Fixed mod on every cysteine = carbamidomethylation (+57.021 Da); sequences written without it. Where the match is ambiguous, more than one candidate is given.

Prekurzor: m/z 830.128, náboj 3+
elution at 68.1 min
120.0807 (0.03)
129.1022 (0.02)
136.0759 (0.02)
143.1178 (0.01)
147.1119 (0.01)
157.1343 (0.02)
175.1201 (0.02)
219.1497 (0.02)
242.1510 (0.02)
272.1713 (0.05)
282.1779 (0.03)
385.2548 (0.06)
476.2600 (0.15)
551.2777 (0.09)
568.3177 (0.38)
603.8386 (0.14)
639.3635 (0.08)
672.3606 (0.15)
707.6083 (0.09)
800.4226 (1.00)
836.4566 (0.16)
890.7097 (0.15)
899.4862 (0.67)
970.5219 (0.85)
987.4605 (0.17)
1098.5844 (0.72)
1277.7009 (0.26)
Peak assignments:
* 175.1201 = y1
* 272.1713 = y2
* 385.2548 = y3
* 672.3606 = y6
* 800.4226 = y8
* 899.4862 = y9
* 970.5219 = y10
* 1098.5844 = y11
* 1277.7009 = b14
* 551.2777 = b6-H2O
* 836.4566 = b9-H2O
* 242.1510 = internal IQ
* 282.1779 = internal APL
Peptide: APDVSVLTAPLAAAIQAVGAASELPR - 90%
Mods: none
Chemical formula: C110H186N30O35
Calculated monoisotopic mass: 2487.3697 Da
Cleavages seen: 9 of 25
Neutral mass: 2487.362 Da

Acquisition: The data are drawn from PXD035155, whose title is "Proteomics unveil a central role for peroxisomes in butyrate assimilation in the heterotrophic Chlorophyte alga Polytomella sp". Source organism: Polytomella sp. SAG 198.80. Experimental condition: strain: SAG 198.80; material: cells; medium: HBP medium with butyrate (1 gC/L); time: exponential growth phase. The sample was digested using trypsin. These spectra were measured on Q Exactive HF.